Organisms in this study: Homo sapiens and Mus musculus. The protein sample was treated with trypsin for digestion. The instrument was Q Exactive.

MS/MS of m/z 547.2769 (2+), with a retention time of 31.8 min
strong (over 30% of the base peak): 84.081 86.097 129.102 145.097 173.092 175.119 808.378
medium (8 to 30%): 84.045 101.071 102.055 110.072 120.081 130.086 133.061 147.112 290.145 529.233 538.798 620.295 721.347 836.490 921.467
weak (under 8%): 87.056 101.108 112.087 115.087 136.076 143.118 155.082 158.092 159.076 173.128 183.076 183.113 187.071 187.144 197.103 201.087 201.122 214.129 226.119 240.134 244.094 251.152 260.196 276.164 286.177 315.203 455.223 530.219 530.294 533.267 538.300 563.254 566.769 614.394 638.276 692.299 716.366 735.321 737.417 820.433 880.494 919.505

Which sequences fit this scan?
TALSTSQETR
Confidence: secure
Alternatives: none found

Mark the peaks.
84.045 [immonium E-18], 86.097 [immonium L/I], 101.071 [immonium Q], 102.055 [immonium E], 112.087 [immonium R-17], 145.097 [a2], 155.082 [b2-18], 158.092 [y1-17], 173.092 [b2], 175.119 [y1], 276.164 [y2], 286.177 [b3], 533.267 [y4], 620.295 [y5], 721.347 [y6], 808.378 [y7], 921.467 [y8]

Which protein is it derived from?
Single-minded homolog 2 (SIM2, Q14190, Homo sapiens), residues 358 to 367.

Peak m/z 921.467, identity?
The peak at m/z 921.467 comes from y8, that is, the last 8 residues (LSTSQETR), charge 1+.